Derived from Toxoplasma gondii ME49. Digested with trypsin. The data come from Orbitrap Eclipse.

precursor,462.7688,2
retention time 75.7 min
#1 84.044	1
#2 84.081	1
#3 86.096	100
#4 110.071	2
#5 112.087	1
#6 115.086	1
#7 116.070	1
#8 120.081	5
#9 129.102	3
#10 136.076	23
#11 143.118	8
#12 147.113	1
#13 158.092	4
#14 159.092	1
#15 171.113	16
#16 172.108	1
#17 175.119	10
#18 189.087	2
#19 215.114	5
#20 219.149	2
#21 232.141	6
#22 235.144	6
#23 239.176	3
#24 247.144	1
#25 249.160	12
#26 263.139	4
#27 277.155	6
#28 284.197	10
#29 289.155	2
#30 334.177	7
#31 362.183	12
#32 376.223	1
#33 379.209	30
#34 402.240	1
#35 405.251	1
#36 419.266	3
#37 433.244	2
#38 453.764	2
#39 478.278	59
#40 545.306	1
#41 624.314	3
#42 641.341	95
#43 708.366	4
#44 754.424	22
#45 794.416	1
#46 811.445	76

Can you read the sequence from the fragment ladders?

The precursor m/z of 462.7688 at charge 2+ translates to a neutral mass of 923.523 Da.

Stepping through the y ions from the C-terminus, beginning from water plus a proton (19.018):
y1 175.119: +156.101 = R
y2 232.141: +57.022 = G
y3 379.209: +147.068 = F
y4 478.278: +99.069 = V
y5 641.341: +163.063 = Y
y6 754.424: +113.083 = L/I
y7 811.445: +57.021 = G
Delta (MH+ - last y): 113.09 = L/I

b series (read from the N-terminus; start 1.007, a proton):
b2 171.113: +170.106 = a gap (could be A + V, or G + L/I, in either order)
b3 284.197: +113.084 = L/I

Peptide matched to the spectrum: LGLYVFGR, computed mass 923.523 Da. The steps do not tell L from I, so the letters chosen there are not shown by the ladders.

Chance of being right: 0.99
What each peak is: L/I immonium at 86.096; R-NH3 immonium at 112.087; F immonium at 120.081; Y immonium at 136.076; a(2)+ at 143.118; y(1)-NH3+ at 158.092; b(2)+ at 171.113; y(1)+ at 175.119; y(2)-NH3+ at 215.114; internal VF-CO at 219.149; y(2)+ at 232.141; internal YV-CO at 235.144; internal VF at 247.144; internal LY-CO at 249.160; internal YV at 263.139; internal LY at 277.155; b(3)+ at 284.197; internal GLY at 334.177; y(3)-NH3+ at 362.183; internal LYV at 376.223; y(3)+ at 379.209; internal GLYV at 433.244; p-H2O++ at 453.764; y(4)+ at 478.278; y(5)-NH3+ at 624.314; y(5)+ at 641.341; y(6)+ at 754.424; y(7)-NH3+ at 794.416; y(7)+ at 811.445